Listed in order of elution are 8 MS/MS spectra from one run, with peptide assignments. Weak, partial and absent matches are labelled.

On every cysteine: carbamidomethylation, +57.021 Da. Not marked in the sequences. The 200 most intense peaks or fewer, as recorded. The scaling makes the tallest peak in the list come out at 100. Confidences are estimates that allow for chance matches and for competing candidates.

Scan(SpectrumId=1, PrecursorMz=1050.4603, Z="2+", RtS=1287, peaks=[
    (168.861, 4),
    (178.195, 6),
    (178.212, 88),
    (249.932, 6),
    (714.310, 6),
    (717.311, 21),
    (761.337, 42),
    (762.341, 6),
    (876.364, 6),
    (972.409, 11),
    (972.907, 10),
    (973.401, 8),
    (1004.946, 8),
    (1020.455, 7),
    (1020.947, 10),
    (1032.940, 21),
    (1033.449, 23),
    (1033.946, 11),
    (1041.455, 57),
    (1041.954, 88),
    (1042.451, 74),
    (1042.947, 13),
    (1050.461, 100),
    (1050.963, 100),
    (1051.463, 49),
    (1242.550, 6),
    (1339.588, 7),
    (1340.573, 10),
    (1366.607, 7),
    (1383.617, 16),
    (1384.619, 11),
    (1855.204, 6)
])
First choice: RRECDNPAPQN(deam)GGASCPGR
Probability: 0.60
Could also be: none found
Observed mass: 2098.906 Da
Fragment assignments:
1050.461 → precursor++
1050.963 → precursor++ iso1
1041.954 → precursor-NH3++
1042.451 → precursor-NH3++ iso1
1041.455 → precursor-H2O++
1051.463 → precursor++ iso2
761.337 → y8+
717.311 → b5+
1383.617 → y14+
1042.947 → precursor-NH3++ iso2
1384.619 → y14+ iso1
972.409 → y18++
972.907 → y18++ iso1
973.401 → y18++ iso2
1339.588 → b11+
876.364 → y9+
762.341 → y8+ iso1

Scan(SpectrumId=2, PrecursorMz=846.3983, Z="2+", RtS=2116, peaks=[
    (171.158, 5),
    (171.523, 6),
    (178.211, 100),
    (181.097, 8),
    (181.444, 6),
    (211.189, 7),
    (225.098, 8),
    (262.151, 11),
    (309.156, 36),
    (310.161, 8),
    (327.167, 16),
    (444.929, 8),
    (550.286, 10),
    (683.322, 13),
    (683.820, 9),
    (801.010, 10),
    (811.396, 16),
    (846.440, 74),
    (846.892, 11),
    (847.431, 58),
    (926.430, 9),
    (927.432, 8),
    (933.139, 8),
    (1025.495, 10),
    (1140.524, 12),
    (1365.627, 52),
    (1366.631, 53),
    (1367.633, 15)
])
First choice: PTQPQDVDNFSSTQK
Probability: 0.90
Could also be: none found
Modified residues: none; Elemental formula: C71H110N20O28; Observed mass: 1690.782 Da; Specificity: one end was not made by the enzyme; Stretches of unproven order: P1-Q3, P4-Q5, N9-F10, S11-K15
Fragment assignments:
1366.631 → y12+ iso1
1365.627 → y12+
309.156 → b3-H2O+
327.167 → b3+
811.396 → y7+
1367.633 → y12+ iso2
683.322 → y12++
1140.524 → y10+
550.286 → y5+
1025.495 → y9+
683.820 → y12++ iso1
926.430 → y8+
181.097 → b2-H2O+
927.432 → y8+ iso1
310.161 → b3-H2O+ iso1

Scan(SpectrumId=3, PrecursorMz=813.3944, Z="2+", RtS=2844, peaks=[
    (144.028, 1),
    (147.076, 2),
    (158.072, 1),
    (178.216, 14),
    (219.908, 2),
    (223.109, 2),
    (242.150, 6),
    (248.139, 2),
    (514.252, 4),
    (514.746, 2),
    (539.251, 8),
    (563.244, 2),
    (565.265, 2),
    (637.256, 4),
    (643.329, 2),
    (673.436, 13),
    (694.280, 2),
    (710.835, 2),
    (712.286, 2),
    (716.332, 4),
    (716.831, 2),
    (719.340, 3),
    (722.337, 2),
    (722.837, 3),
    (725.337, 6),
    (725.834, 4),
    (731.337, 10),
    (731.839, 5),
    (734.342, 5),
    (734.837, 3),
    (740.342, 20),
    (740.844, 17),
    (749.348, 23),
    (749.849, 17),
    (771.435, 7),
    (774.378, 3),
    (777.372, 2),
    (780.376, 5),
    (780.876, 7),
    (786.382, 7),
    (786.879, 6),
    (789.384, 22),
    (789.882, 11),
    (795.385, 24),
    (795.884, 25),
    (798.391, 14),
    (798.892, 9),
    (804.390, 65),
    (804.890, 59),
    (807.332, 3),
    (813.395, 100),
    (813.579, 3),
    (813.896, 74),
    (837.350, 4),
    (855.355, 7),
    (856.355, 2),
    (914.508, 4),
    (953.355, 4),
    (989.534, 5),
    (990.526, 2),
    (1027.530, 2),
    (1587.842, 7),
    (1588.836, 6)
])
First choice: IQIEDGSGDAVLSRK, carrying a calcium ion in place of two protons (+37.947 Da) at an undetermined site
Probability: 0.25
Could also be: none found
Observed mass: 1624.774 Da
Fragment assignments:
813.395 → precursor++
813.896 → precursor++ iso1
804.390 → precursor-H2O++
804.890 → precursor-H2O++ iso1
740.342 → b14++
740.844 → b14++ iso1
673.436 → y6+
731.337 → b14-H2O++
771.435 → y7-NH3+
242.150 → b2+
731.839 → b14-H2O++ iso1
989.534 → y10+
914.508 → y9-H2O+
637.256 → b5+
953.355 → b9+
694.280 → b6+

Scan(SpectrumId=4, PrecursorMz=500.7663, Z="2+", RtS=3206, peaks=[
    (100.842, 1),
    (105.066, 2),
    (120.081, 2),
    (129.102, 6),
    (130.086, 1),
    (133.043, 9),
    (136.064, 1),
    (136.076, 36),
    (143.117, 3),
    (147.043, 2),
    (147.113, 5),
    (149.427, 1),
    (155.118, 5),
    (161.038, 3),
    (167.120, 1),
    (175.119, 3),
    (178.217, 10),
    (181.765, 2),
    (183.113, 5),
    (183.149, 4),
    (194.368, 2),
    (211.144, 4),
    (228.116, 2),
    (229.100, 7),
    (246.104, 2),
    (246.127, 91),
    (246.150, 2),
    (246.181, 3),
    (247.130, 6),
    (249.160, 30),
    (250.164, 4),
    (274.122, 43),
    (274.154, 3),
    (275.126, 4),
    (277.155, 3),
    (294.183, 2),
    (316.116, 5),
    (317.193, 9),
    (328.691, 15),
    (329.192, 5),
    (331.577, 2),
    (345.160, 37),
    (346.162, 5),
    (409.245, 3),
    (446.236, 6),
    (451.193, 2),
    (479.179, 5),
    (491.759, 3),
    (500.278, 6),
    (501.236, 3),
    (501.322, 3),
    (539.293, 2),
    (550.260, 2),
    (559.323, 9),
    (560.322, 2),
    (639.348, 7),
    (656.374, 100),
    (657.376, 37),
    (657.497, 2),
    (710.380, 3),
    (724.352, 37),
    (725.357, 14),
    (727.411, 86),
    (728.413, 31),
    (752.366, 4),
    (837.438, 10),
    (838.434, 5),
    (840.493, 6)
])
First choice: CLAPLE(me)GAR
Probability: 0.35
Could also be: CLAPLEGAR(me) (confidence 0.30)
The peaks do not settle the modification site.
Observed mass: 999.518 Da
Fragment assignments (first sequence):
656.374 → y6+
246.127 → a2+
727.411 → y7+
274.122 → b2+
345.160 → b3+
657.376 → y6+ iso1
728.413 → y7+ iso1
328.691 → y6++
133.043 → a1+
559.323 → y5+
639.348 → y6-NH3+
446.236 → y4+
247.130 → a2+ iso1
840.493 → y8+
346.162 → b3+ iso1
329.192 → y6++ iso1
183.149 → int. PL-CO
275.126 → b2+ iso1
211.144 → int. PL
710.380 → y7-NH3+
491.759 → precursor-H2O++
175.119 → y1+
560.322 → y5+ iso1

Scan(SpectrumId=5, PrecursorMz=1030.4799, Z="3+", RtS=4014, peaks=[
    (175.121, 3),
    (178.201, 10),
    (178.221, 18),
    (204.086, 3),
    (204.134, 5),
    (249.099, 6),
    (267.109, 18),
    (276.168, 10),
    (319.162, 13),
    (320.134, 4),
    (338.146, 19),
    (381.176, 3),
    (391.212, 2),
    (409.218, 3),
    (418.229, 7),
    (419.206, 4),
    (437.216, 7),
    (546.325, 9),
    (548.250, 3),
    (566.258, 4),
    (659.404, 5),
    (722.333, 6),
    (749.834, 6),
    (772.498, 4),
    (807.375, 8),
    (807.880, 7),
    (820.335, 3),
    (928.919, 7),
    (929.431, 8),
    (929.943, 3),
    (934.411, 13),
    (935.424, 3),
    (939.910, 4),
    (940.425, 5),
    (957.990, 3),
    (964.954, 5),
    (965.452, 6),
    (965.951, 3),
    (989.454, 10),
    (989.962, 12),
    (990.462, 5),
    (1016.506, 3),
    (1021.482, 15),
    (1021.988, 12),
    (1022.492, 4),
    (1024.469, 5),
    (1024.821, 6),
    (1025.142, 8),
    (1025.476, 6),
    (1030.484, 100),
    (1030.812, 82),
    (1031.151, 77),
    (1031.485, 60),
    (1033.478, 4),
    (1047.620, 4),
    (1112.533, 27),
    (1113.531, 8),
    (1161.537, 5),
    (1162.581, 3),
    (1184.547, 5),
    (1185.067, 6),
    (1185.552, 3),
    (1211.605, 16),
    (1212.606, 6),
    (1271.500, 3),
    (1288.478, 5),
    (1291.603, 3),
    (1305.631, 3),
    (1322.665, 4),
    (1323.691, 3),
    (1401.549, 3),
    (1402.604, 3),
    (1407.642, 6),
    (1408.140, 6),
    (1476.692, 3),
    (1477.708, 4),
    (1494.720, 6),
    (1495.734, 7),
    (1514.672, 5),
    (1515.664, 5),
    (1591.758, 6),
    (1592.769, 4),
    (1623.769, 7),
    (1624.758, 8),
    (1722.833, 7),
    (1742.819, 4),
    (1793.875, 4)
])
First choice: LGQEGVQREDVPPADLSDQVPDTESETR + a sodium ion in place of a proton (+21.982 Da) (site open)
Probability: 0.40
Could also be: none found
Observed mass: 3088.418 Da
Fragment assignments:
1030.484 → precursor+++
1030.812 → precursor+++ iso1
1031.151 → precursor+++ iso2
1031.485 → precursor+++ iso3
1112.533 → b10+
1211.605 → b11+
934.411 → y8+
989.962 → y18++ iso1
989.454 → y18++
276.168 → y2+
1113.531 → b10+ iso1
722.333 → y6+
1591.758 → b15+
965.452 → b18++ iso1
749.834 → y13++
1024.821 → precursor-NH3+++
1408.140 → b26++ iso1
1407.642 → b26++
1212.606 → b11+ iso1
1184.547 → b22++
1024.469 → precursor-H2O+++
990.462 → y18++ iso2
1161.537 → y10+
964.954 → b18++
939.910 → y17++
1592.769 → b15+ iso1
1033.478 → y9+
965.951 → b18++ iso2
175.121 → y1+
820.335 → y7-NH3+
381.176 → int. PPAD
548.250 → b10-NH3++

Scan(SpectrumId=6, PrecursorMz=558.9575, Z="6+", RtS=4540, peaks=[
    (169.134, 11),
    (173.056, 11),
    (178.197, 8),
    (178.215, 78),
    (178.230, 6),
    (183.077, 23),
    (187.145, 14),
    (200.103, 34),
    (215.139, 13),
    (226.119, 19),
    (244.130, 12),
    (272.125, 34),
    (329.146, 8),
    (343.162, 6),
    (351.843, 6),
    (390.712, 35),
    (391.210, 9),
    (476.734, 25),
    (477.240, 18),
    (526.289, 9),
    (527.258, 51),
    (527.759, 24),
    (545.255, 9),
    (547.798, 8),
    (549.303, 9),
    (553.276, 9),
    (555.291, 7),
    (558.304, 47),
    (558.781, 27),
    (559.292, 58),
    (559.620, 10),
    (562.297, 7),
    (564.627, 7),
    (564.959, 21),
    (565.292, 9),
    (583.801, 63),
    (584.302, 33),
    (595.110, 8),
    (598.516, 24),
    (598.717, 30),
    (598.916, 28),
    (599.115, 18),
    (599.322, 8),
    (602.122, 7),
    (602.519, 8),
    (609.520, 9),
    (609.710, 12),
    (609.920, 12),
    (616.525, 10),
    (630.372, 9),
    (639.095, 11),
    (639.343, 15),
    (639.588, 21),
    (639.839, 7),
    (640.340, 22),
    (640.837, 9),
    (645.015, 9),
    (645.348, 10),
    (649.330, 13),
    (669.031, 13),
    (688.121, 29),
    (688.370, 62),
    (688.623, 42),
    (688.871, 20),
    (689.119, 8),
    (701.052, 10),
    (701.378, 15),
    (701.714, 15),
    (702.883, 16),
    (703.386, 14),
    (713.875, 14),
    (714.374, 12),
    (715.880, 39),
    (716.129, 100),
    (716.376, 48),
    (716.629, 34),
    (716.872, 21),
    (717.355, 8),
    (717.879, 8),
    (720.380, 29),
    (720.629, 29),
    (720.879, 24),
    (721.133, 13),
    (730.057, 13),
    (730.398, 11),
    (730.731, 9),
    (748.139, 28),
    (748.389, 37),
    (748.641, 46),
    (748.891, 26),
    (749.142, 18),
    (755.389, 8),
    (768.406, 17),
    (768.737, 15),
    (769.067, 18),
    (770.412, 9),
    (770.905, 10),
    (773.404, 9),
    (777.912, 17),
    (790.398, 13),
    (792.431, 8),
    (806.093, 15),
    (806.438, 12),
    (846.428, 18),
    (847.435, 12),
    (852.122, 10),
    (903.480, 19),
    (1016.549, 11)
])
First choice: N(deam)GVAQEPVHLDSPAIKHQFLLTGDTQGRYR
Probability: 0.98
Could also be: none found
Modified residues: deamidation on N1; Elemental formula: C147H230N44O46; Observed mass: 3347.701 Da; Stretches of unproven order: N1-G2, Q5-H9, P13-A14, I15-K16, G23-D24, T25-R30
Fragment assignments:
583.801 → y10++
527.258 → y9++
390.712 → y6++
272.125 → b3+
584.302 → y10++ iso1
476.734 → y8++
527.759 → y9++ iso1
640.340 → y11++
477.240 → y8++ iso1
769.067 → y20+++ iso2
846.428 → y14++
777.912 → y13++
768.406 → y20+++
768.737 → y20+++ iso1
806.093 → y21+++
713.875 → y12++
730.057 → y19+++
649.330 → int. PVHLDS
714.374 → y12++ iso1
244.130 → a3+
730.398 → y19+++ iso1
173.056 → b2+
701.052 → y18+++
645.348 → y16+++ iso1
730.731 → y19+++ iso2
645.015 → y16+++
391.210 → y6++ iso1
640.837 → y11++ iso1
329.146 → int. AQE
564.627 → y14+++
562.297 → int. PVHLD
343.162 → b4+
351.843 → y9+++

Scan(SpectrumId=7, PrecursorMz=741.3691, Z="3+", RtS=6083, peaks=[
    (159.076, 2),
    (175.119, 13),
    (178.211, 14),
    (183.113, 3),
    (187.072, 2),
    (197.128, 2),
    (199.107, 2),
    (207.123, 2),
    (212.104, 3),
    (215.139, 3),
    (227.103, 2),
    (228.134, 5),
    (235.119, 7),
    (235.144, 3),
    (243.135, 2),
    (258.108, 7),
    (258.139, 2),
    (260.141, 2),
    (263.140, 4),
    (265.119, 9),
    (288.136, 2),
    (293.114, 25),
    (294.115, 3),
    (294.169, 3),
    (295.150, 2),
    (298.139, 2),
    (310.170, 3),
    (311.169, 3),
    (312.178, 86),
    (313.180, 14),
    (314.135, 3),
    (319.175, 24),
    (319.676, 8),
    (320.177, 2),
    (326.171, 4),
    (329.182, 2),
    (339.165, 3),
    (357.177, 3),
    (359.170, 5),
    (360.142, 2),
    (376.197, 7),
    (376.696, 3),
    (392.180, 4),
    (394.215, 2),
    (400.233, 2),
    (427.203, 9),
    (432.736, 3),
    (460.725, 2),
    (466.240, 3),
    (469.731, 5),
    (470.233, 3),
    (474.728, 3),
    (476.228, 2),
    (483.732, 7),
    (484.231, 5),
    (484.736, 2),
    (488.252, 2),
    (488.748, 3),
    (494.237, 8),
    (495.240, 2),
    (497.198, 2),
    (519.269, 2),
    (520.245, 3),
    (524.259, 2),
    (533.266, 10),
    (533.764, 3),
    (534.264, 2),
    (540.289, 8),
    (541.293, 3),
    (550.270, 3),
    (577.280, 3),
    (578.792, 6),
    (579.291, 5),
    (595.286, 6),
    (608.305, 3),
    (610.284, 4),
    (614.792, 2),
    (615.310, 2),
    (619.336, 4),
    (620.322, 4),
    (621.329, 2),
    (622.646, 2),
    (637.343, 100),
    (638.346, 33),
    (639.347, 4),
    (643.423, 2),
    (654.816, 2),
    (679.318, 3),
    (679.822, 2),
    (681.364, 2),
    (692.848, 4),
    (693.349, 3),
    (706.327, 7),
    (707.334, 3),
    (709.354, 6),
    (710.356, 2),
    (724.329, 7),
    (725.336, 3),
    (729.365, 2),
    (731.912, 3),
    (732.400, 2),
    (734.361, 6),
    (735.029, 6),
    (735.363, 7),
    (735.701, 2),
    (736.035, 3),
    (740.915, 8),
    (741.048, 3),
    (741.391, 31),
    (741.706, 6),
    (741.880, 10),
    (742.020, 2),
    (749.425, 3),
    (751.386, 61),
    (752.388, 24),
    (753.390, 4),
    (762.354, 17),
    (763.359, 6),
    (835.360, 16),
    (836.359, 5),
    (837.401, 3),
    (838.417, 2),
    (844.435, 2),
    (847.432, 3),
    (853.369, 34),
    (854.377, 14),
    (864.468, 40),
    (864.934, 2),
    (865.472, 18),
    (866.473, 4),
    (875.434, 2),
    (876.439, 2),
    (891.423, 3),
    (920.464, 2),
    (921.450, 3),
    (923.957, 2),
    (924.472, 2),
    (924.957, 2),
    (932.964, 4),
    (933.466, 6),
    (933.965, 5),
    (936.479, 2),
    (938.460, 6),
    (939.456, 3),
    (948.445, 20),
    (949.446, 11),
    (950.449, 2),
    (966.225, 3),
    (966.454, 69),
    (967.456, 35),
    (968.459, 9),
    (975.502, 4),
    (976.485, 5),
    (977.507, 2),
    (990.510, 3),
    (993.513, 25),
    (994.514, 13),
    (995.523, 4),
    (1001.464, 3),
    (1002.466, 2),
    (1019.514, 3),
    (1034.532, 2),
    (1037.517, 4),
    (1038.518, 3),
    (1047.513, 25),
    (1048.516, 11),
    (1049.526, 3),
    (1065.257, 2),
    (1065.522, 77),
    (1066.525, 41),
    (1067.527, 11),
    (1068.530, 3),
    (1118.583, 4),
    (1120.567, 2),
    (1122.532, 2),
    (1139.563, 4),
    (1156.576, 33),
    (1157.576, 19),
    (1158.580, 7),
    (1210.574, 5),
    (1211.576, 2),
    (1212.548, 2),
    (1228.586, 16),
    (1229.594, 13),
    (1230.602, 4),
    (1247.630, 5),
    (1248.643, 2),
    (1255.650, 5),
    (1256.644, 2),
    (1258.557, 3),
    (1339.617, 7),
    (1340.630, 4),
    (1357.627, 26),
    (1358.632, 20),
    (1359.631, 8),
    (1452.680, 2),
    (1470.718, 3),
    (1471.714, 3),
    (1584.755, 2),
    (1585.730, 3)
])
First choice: no peptide assigned
Observed mass: 2221.085 Da

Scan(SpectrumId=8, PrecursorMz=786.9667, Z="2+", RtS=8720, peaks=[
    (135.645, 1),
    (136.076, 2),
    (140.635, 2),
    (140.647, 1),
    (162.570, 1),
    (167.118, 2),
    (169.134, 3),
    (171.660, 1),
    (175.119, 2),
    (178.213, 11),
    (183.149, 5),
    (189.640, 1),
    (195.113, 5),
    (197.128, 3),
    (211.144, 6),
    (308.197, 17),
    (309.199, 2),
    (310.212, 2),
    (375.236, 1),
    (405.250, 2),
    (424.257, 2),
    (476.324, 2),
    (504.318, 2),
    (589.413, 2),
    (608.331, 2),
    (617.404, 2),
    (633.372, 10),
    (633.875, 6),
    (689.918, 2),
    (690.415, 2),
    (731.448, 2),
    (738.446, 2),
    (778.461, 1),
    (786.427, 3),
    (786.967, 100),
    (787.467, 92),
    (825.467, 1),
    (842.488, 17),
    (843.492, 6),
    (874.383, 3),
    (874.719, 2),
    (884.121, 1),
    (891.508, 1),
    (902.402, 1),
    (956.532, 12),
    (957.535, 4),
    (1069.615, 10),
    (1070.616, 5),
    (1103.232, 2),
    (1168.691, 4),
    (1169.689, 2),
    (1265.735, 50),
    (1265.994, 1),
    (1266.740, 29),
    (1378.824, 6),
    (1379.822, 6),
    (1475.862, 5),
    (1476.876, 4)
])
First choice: PPLPVLNPWALLSR
Probability: 0.99
Could also be: none found
Modified residues: none; Elemental formula: C76H121N19O17; Observed mass: 1571.919 Da; Specificity: one end was not made by the enzyme; Stretches of unproven order: P8-L11, L12-S13
Fragment assignments:
786.967 → precursor++
787.467 → precursor++ iso1
1265.735 → y11+
1266.740 → y11+ iso1
842.488 → y7+
308.197 → b3+
956.532 → y8+
1069.615 → y9+
633.372 → y11++
843.492 → y7+ iso1
1378.824 → y12+
633.875 → y11++ iso1
211.144 → int. PL
1379.822 → y12+ iso1
195.113 → b2+
1070.616 → y9+ iso1
1475.862 → y13+
183.149 → int. PL-CO
1476.876 → y13+ iso1
957.535 → y8+ iso1
1168.691 → y10+
169.134 → int. PV-CO
197.128 → int. PV
175.119 → y1+
1169.689 → y10+ iso1
689.918 → y12++
310.212 → int. LPV
504.318 → b5+
309.199 → b3+ iso1
617.404 → b6+
167.118 → a2+
405.250 → b4+
731.448 → b7+
424.257 → int. PVLN
690.415 → y12++ iso1
476.324 → a5+
738.446 → y13++
825.467 → y7-NH3+
778.461 → precursor-NH3++
375.236 → y3+

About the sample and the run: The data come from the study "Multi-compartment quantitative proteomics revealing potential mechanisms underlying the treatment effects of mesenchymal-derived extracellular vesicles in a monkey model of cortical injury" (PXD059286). Sample organism: Macaca mulatta. Sample conditions: material: depleted plasma; health: cortical injury of primary motor cortex; time: 14 days after injury (before second infusion). Digestion enzyme: trypsin. Fragment spectra were generated by HCD and measured on Orbitrap Fusion Lumos.